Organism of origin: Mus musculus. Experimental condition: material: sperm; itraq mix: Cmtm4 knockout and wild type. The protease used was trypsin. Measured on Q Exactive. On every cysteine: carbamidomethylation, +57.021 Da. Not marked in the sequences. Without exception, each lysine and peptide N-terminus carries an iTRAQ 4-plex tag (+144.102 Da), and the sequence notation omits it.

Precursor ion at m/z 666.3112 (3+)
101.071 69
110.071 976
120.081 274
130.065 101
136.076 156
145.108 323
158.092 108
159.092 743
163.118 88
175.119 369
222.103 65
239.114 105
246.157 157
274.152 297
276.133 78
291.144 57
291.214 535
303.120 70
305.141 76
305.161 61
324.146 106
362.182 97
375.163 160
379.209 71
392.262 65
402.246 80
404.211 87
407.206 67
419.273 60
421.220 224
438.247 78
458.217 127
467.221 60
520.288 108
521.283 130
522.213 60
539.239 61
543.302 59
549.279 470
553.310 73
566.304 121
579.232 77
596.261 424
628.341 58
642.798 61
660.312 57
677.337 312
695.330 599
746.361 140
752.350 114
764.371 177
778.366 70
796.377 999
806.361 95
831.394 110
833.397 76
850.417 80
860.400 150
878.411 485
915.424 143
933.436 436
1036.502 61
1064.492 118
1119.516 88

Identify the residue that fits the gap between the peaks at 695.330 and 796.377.
Subtraction gives 101.047, which matches the residue mass of threonine (T) (101.048).

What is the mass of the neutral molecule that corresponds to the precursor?
1995.912 Da, obtained as 3 × (m/z − 1.00728).

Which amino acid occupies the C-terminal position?
Arginine (R)

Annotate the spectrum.
175.12 → y1+
379.21 → y3+
539.24 → y4+
596.26 → y5+
695.33 → y6+
796.38 → y7+
933.44 → y8+
467.22 → y8++
1119.52 → y9+
274.15 → b1+
421.22 → b2+
549.28 → b3+
677.34 → b4+
764.37 → b5+
878.41 → b6+
1064.49 → b7+
158.09 → y1-NH3+
305.16 → y2-NH3+
362.18 → y3-NH3+
522.21 → y4-NH3+
579.23 → y5-NH3+
778.37 → y7-H2O+
915.42 → y8-H2O+
458.22 → y8-H2O++
746.36 → b5-H2O+
860.40 → b6-H2O+
642.80 → b9-H2O++
246.16 → a1+
521.28 → a3+
850.42 → a6+
1036.50 → a7+
660.31 → p-H2O+++
239.11 → int(HT)
276.13 → int(FQ)
324.15 → int(WH)
101.07 → imm. Q
110.07 → imm. H
120.08 → imm. F
159.09 → imm. W
145.11 → intact tag

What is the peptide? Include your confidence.
EFQQSNWHTVGCGFR (very strong)

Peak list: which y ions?
y1, y3, y4, y5, y6, y7, y8 and y9.

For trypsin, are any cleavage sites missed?
Missed cleavages: none.